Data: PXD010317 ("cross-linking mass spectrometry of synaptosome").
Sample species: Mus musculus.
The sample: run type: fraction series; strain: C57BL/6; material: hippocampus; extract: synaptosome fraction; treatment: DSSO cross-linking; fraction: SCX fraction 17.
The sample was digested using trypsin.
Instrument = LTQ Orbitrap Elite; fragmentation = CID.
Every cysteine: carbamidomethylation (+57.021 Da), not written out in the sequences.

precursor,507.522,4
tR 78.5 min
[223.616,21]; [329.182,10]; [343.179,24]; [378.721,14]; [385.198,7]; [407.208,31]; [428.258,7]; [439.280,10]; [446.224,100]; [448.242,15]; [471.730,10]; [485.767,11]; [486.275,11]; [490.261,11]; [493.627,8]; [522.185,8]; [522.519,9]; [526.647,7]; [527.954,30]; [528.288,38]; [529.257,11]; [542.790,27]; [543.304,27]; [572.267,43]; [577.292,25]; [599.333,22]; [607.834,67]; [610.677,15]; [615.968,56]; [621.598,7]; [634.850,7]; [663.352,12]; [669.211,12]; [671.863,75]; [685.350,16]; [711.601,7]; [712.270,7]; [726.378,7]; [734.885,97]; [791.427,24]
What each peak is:
446.224,y_4
223.616,y_4(2+)
607.834,y_11(2+)
671.863,y_12(2+)
448.242,y_12(3+)
572.267,b_5
685.350,b_6
343.179,b_6(2+)
407.208,b_7(2+)
471.730,b_8(2+)
634.850,b_11(2+)
734.885,b_13(2+)
490.261,b_13(3+)
791.427,b_14(2+)
527.954,b_14(3+)
663.352,y_12-17(2+)
726.378,b_13-17(2+)
528.288,b_14(3+) isotope
Ranking:
1) KGEQELQEVKVEAIPN(deam)SK	0.75
Observed mass: 2026.059 Da